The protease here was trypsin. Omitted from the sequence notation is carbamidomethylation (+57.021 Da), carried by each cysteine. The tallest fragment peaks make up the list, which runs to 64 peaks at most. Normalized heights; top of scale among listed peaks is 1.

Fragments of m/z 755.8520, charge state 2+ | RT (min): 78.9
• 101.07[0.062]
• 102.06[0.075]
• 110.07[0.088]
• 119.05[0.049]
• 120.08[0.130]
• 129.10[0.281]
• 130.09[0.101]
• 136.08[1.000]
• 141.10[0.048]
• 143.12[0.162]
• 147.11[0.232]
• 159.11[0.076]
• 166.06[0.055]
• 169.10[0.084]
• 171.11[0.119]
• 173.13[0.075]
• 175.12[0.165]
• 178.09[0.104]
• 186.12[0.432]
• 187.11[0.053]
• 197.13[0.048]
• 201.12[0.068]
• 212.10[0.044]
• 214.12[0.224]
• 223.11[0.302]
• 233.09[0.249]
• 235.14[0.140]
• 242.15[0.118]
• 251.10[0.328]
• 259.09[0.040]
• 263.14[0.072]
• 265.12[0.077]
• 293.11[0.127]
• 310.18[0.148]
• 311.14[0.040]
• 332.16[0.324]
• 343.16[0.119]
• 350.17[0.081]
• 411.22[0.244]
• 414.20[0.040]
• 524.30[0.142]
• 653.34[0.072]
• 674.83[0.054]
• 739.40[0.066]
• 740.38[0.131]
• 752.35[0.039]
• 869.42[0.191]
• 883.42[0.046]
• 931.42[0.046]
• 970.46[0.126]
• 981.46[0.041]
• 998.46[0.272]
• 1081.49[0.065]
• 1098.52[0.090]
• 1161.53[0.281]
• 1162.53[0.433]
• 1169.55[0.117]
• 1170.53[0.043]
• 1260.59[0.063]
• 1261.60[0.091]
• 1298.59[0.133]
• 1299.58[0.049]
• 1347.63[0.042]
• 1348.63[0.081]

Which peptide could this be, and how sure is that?
YSVYEESEITYK, 0.99

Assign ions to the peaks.
102.06 E immonium; 129.10 y1-H2O; 130.09 y1-NH3; 136.08 Y immonium; 147.11 y1; 159.11 int. SV-CO; 169.10 int. SV-H2O; 187.11 int. SV; 223.11 a2; 233.09 b2-H2O; 235.14 int. VY-CO; 251.10 b2; 259.09 int. EE; 263.14 int. VY; 265.12 int. TY; 293.11 int. YE; 310.18 y2; 332.16 b3-H2O; 350.17 b3; 411.22 y3; 524.30 y4; 740.38 y6; 869.42 y7; 998.46 y8; 1161.53 y9; 1260.59 y10; 1261.60 y10 isotope; 1347.63 y11

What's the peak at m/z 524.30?
Ion y4 is the peak at m/z 524.30: the last 4 residues (ITYK), charge 1+.

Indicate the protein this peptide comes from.
RIKEN cDNA 2010106E10 gene (2010106E10Rik, A2ANY3), residues 258 to 269.